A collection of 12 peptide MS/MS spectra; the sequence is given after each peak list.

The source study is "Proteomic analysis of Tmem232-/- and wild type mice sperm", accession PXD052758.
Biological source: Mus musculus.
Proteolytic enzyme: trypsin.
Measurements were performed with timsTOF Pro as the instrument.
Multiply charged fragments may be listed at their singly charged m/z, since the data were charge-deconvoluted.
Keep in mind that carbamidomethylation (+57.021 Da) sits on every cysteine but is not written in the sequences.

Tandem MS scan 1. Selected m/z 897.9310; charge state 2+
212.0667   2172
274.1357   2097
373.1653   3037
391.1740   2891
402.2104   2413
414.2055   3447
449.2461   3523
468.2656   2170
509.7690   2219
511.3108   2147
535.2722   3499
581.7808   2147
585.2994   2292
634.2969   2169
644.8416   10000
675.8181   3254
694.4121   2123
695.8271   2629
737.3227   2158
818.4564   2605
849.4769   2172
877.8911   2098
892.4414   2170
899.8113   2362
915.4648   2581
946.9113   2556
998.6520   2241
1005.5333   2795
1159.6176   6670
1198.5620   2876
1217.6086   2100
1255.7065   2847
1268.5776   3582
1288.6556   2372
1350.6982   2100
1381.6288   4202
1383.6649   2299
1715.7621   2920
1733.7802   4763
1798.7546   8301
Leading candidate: NWLIDNFDELSAETK
Confidence in the match: probable
Alternatives: none
Modified residues: none; Chemical formula: C80H119N19O28; Monoisotopic mass: 1793.8472 Da; Intensity explained: 14%; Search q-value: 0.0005
Annotated peaks: 414.21 b(3), 535.27 y(5), 892.44 y(8), 1268.58 y(11), 1381.63 y(12)

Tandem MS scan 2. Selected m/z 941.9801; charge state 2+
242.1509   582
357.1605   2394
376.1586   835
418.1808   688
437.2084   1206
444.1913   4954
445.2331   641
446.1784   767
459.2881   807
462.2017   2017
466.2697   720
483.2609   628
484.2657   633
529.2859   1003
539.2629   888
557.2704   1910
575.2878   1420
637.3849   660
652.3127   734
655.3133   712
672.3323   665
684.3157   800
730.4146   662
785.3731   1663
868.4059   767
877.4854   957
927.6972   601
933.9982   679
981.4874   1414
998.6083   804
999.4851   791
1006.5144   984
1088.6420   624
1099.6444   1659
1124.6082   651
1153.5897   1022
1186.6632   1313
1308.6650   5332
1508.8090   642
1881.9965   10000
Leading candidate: CTISLPSPCMVITIYK
Confidence in the match: probable
Alternatives: none
Modified residues: only the fixed ones; Chemical formula: C83H139N19O24S3; Monoisotopic mass: 1881.9402 Da; Intensity explained: 36%; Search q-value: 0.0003
Annotated peaks: 357.16 b(3)-18, 444.19 b(4)-18, 462.20 b(4), 557.27 b(5)-18, 575.29 b(5), 637.38 y(5), 672.33 b(6), 1308.67 y(11), 1508.81 y(13)

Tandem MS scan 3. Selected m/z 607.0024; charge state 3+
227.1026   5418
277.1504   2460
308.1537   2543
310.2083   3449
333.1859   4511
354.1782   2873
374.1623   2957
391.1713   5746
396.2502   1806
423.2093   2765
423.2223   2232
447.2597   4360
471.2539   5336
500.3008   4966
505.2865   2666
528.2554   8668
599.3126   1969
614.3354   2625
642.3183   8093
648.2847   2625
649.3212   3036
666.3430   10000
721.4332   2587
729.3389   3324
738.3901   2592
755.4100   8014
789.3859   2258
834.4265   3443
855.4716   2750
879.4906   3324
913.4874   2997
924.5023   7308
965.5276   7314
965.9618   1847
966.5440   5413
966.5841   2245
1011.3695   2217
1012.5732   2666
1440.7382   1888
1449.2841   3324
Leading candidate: FGKPDPIVSVIFKDEK
Confidence in the match: probable
Alternatives: none
Modified residues: none; Chemical formula: C86H135N19O24; Monoisotopic mass: 1817.9927 Da; Intensity explained: 40%; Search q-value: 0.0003
Annotated peaks: 310.21 internal-PIV, 333.19 b(3), 374.16 y(3)-17, 423.22 internal-PDPI, 447.26 internal-SVIF, 471.25 b(9)^2+, 642.32 b(6), 649.32 y(5)-17, 666.34 y(5), 738.39 b(7)-17, 755.41 b(7), 965.53 y(8)

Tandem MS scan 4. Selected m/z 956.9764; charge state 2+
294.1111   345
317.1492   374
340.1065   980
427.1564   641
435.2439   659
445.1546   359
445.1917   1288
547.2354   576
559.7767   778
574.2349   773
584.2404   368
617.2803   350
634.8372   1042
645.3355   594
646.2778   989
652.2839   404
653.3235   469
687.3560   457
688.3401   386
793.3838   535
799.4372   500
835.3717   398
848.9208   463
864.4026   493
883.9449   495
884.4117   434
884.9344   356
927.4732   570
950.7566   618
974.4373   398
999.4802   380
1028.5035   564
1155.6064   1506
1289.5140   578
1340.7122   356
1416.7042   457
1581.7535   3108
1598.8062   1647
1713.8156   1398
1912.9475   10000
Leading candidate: SLDEEAIKENNSIHWK
Confidence in the match: probable
Alternatives: none
Modified residues: none; Chemical formula: C83H129N23O29; Monoisotopic mass: 1911.9327 Da; Intensity explained: 39%; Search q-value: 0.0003
Annotated peaks: 445.19 b(4), 574.23 b(5), 634.84 y(10)^2+, 1155.61 y(9), 1912.95 precursor

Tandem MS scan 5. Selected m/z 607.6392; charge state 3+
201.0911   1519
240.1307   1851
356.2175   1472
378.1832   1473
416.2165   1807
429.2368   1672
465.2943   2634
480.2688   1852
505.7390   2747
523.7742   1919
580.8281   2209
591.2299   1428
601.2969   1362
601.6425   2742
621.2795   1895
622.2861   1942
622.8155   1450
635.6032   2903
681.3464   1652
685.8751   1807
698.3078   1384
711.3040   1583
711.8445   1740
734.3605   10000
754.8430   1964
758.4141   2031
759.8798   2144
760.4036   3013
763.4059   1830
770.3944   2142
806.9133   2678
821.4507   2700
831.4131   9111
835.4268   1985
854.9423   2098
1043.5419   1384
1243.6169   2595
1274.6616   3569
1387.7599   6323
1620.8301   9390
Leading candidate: SNTMLDISKPITEDTR
Confidence in the match: probable
Alternatives: none
Modified residues: none; Chemical formula: C75H129N21O29S; Monoisotopic mass: 1819.8986 Da; Intensity explained: 40%; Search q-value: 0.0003
Annotated peaks: 416.22 y(7)^2+, 429.24 internal-LDIS, 480.27 y(8)^2+, 523.77 y(9)^2+, 601.64 precursor-18^3+, 621.28 y(5), 685.88 y(12)-17^2+, 734.36 y(6), 831.41 y(7), 1274.66 y(11), 1387.76 y(12)

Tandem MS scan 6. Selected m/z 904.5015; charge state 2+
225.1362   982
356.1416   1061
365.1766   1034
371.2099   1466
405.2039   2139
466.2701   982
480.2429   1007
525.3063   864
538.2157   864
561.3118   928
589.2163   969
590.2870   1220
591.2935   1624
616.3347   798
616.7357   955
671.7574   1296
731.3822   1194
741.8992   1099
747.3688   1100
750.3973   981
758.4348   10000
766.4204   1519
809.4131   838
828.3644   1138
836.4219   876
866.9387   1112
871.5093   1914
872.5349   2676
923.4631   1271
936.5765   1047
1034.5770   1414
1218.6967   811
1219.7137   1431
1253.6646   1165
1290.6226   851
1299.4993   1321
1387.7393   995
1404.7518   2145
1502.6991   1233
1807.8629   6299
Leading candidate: IYQGQLAYLPVGTVASK
Confidence in the match: probable
Alternatives: none
Modified residues: none; Chemical formula: C84H134N20O24; Monoisotopic mass: 1806.9880 Da; Intensity explained: 29%; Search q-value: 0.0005
Annotated peaks: 371.21 y(8)-17^2+, 590.29 b(5), 758.43 y(8), 766.42 y(15)^2+, 871.51 y(9), 1034.58 y(10), 1218.70 y(12)

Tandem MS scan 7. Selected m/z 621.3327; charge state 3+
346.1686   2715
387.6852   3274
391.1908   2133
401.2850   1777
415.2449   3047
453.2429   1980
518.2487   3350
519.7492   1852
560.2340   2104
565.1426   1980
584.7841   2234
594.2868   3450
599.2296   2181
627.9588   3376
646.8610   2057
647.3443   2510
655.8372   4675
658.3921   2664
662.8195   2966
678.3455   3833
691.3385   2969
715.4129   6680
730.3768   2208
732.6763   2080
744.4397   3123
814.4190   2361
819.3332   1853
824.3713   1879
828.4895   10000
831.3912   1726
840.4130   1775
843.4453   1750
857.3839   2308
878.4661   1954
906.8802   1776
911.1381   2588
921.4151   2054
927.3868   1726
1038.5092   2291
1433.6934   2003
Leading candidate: TMAHHLTEILGEQLLR
Confidence in the match: probable
Alternatives: none
Modified residues: none; Chemical formula: C81H136N24O24S; Monoisotopic mass: 1860.9880 Da; Intensity explained: 31%; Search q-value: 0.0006
Annotated peaks: 346.17 b(6)^2+, 387.69 b(7)-18^2+, 401.29 y(3), 560.23 b(5)-18, 658.39 y(5), 691.34 b(6), 715.41 y(6), 828.49 y(7), 921.42 b(8)

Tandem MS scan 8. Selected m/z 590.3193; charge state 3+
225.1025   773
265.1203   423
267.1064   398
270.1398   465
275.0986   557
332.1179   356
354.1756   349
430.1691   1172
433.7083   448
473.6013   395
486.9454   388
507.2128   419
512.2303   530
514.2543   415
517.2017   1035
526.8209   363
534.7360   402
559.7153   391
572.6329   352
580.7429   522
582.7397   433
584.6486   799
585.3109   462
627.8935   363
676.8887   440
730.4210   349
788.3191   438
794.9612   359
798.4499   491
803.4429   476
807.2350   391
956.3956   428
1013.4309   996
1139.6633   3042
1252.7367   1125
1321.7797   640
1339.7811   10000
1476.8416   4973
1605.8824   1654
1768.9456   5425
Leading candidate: YEHSISVRPQQLVGR
Confidence in the match: probable
Alternatives: none
Modified residues: none; Chemical formula: C77H125N25O23; Monoisotopic mass: 1767.9380 Da; Intensity explained: 75%; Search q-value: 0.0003
Annotated peaks: 265.12 a(2), 267.11 internal-EH, 275.10 b(2)-18, 354.18 internal-PQQ, 430.17 b(3), 517.20 b(4), 526.82 y(9)^2+, 584.65 precursor-17^3+, 730.42 y(13)-17^2+, 803.44 y(14)^2+, 1139.66 y(10), 1252.74 y(11), 1321.78 y(12)-18, 1339.78 y(12), 1476.84 y(13), 1605.88 y(14), 1768.95 precursor

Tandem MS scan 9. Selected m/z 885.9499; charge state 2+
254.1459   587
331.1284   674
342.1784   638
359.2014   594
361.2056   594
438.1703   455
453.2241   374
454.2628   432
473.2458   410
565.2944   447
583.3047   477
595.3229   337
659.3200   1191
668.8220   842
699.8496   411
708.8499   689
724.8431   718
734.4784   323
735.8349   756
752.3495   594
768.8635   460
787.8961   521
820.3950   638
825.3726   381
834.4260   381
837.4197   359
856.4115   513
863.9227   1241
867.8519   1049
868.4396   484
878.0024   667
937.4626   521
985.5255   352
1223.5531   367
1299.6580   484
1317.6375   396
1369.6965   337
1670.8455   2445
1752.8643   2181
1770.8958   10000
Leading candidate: TPGVVENHGFFLNPSR
Confidence in the match: probable
Alternatives: none
Modified residues: none; Chemical formula: C80H119N23O23; Monoisotopic mass: 1769.8849 Da; Intensity explained: 44%; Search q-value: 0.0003
Annotated peaks: 342.18 y(3)-17, 359.20 y(3), 454.26 b(5), 473.25 y(4), 565.29 b(6)-18, 583.30 b(6), 659.32 y(11)^2+, 699.85 y(12)-18^2+, 708.85 y(12)^2+, 1317.64 y(11), 1770.90 precursor

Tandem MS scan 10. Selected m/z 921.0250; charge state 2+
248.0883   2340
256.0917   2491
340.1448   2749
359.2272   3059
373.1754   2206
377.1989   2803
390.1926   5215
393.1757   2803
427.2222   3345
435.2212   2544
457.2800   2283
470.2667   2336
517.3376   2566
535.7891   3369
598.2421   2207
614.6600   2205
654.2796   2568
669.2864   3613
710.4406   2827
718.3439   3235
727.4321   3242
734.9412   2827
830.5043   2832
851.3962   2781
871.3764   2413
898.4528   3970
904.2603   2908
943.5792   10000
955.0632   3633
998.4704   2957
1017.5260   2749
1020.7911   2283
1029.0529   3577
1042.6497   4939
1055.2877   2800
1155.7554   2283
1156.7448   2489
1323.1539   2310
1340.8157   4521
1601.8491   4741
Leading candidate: GESVQNALVLAELLSAVK
Confidence in the match: probable
Alternatives: none
Modified residues: none; Chemical formula: C81H141N21O27; Monoisotopic mass: 1840.0306 Da; Intensity explained: 35%; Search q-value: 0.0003
Annotated peaks: 256.09 b(3)-18, 373.18 b(4), 517.34 y(5), 598.24 b(6)-17, 669.29 b(7)-17, 734.94 y(14)^2+, 830.50 y(8), 898.45 b(9), 943.58 y(9), 1042.65 y(10), 1155.76 y(11), 1340.82 y(13)

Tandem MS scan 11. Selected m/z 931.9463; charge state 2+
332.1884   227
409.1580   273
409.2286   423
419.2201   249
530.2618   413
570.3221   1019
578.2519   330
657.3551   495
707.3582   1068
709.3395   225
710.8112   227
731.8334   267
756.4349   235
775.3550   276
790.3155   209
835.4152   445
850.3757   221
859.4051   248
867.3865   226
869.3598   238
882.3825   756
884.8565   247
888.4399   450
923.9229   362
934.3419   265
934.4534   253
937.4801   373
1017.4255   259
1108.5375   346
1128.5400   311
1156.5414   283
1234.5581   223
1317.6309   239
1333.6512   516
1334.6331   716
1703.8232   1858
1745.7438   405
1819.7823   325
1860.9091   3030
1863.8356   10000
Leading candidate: SSINQPQSWQPSNPHR
Confidence in the match: probable
Alternatives: none
Modified residues: none; Chemical formula: C79H119N27O26; Monoisotopic mass: 1861.8820 Da; Intensity explained: 14%; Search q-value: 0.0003
Annotated peaks: 409.23 y(3), 530.26 b(5), 707.36 y(6), 835.42 y(7), 888.44 y(15)^2+, 1108.54 y(9), 1156.54 b(10), 1333.65 y(11)

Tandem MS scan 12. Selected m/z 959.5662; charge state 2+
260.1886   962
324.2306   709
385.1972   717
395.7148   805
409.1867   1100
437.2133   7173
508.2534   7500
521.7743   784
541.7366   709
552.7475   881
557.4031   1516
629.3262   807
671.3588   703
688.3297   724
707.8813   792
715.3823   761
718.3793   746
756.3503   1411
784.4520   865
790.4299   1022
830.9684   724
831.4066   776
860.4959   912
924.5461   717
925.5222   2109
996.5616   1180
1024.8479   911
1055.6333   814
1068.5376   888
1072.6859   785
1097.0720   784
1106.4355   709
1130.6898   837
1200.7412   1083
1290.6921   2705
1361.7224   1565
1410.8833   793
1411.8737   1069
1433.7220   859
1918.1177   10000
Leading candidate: AHVEAPIAGSMILAAILLK
Confidence in the match: probable
Alternatives: none
Modified residues: none; Chemical formula: C88H152N22O23S; Monoisotopic mass: 1917.1121 Da; Intensity explained: 58%; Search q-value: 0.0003
Annotated peaks: 437.21 b(4), 508.25 b(5), 557.40 y(5), 707.88 b(15)-18^2+, 718.38 b(7), 1055.63 y(10)-17, 1072.69 y(10), 1200.74 y(12), 1290.69 b(13), 1361.72 b(14), 1410.88 y(14), 1918.12 precursor